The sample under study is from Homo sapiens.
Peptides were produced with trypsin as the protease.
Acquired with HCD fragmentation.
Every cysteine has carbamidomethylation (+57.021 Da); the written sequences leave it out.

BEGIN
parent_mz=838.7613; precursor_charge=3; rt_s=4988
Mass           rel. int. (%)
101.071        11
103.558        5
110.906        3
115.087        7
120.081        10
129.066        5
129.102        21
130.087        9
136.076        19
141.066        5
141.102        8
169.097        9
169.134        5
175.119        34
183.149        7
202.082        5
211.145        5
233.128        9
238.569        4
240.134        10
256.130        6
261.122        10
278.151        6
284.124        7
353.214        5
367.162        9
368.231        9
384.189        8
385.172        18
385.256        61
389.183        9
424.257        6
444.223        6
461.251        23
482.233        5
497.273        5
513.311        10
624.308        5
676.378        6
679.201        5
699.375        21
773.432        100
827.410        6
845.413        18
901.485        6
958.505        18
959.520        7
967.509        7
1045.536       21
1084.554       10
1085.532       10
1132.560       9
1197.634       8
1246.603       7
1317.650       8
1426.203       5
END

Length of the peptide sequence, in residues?
A total of 24 residues.

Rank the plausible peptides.
KNFAPGETPAAIANSSGQPYQPLR
Confidence in the match: 0.99

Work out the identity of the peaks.
imm. Q 101.07
imm. F 120.08
imm. Y 136.08
internal AP-CO 141.10
internal AP 169.10
y1 175.12
internal PL-CO 183.15
internal NS 202.08
internal PL 211.15
internal PY-CO 233.13
internal PAA 240.13
internal PY 261.12
internal PGE 284.12
y3-NH3 368.23
internal PGET 385.17
y3 385.26
internal QPY 389.18
internal PAAIA 424.26
b4-NH3 444.22
b4 461.25
y4 513.31
y5 676.38
y6 773.43
b8-H2O 827.41
b8 845.41
y7 901.49
y8 958.51
y9 1045.54
b11 1084.55
y10 1132.56
b12 1197.63
y11 1246.60
y12 1317.65

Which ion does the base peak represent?
The signal at m/z 773.432 corresponds to y6, namely the last 6 residues (PYQPLR), charge 1+.

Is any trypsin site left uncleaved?
1 (after K1).

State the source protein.
Spermatogenesis-associated serine-rich protein 2 (SPATS2, Q86XZ4), residues 418 to 441.